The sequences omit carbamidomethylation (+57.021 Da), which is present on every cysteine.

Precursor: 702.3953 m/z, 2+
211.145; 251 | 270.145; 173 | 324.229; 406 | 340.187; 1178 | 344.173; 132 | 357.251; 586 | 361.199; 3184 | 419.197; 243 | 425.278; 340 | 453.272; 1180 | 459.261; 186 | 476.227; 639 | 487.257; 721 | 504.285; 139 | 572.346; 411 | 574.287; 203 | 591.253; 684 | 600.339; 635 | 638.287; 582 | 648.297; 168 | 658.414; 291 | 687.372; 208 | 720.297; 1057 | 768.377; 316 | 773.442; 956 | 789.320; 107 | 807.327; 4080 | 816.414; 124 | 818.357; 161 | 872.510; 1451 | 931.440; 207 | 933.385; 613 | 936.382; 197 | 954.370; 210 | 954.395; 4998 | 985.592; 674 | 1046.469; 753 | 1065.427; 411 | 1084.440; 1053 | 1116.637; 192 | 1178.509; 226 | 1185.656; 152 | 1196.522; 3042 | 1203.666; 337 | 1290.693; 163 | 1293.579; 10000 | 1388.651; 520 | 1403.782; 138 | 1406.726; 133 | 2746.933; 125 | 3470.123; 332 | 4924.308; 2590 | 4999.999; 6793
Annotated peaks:
y(3)	357.251
y(6)	658.414
y(7)	773.442
y(8)	872.510
y(9)	985.592
y(10)	1116.637
y(11)	1203.666
y(12)	1290.693
b(4)	419.197
y(11)-H2O	1185.656
b(3)-H2O	270.145
precursor	1403.782
Peptide candidates: {"LSSMLVDTSLPLK": "very likely"}
Molecular formula: C62H110N14O20S
Theoretical neutral mass: 1402.7742 Da
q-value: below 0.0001
Order taken from the database: T8-L10, P11-K13

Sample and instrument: Material from Adineta vaga was analysed. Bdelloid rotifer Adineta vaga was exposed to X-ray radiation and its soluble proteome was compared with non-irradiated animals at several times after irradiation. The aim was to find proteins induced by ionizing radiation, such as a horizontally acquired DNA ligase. Sample conditions: material: whole animal soluble protein extract. Digestion enzyme: trypsin. The spectra were recorded on timsTOF Pro.